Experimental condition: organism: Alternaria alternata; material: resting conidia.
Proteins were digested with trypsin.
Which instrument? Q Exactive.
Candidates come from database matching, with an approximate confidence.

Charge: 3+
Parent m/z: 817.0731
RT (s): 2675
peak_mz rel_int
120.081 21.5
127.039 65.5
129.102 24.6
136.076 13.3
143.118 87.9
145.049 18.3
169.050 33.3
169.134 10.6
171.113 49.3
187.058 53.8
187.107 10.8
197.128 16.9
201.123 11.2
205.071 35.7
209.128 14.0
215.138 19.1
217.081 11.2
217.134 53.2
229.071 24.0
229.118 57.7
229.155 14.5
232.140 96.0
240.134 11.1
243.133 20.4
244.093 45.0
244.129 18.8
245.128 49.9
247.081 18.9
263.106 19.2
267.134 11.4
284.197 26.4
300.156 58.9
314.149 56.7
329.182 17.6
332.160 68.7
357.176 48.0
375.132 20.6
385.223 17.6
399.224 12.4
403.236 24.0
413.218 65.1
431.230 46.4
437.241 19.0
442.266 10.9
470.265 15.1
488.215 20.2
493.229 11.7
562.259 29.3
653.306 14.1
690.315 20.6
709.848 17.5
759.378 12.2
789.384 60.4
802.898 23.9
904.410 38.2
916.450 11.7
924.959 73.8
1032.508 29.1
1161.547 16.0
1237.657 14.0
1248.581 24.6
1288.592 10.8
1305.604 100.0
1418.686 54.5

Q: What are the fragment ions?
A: 232.140 = y2; 562.259 = y5; 690.315 = y6; 789.384 = y7; 904.410 = y8; 1032.508 = y9; 1161.547 = y10; 1248.581 = y11; 1305.604 = y12; 653.306 = y12(2+); 1418.686 = y13; 709.848 = y13(2+); 759.378 = y14(2+); 802.898 = y15(2+); 924.959 = y17(2+); 171.113 = b2; 284.197 = b3; 399.224 = b4; 470.265 = b5; 916.450 = y17-17(2+); 143.118 = a2; 442.266 = a5; 187.107 = int. SV; 201.123 = int. ID-28; 217.081 = int. SE; 217.134 = int. PF-28; 229.118 = int. ID; 244.129 = int. KD; 245.128 = int. PF; 300.156 = int. IDA; 314.149 = int. PFS-18; 329.182 = int. VQT; 332.160 = int. PFS; 431.230 = int. PFSV; 120.081 = imm. F

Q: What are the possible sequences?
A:
1. GLIDAMPFSVIGSEKDVQTNDGR 0.99

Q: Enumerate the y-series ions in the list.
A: y2, y5, y6, y7, y8, y9, y10, y11, y12, y13, y14, y15 and y17.

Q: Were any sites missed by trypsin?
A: The chain stayed uncut after K15, which makes 1.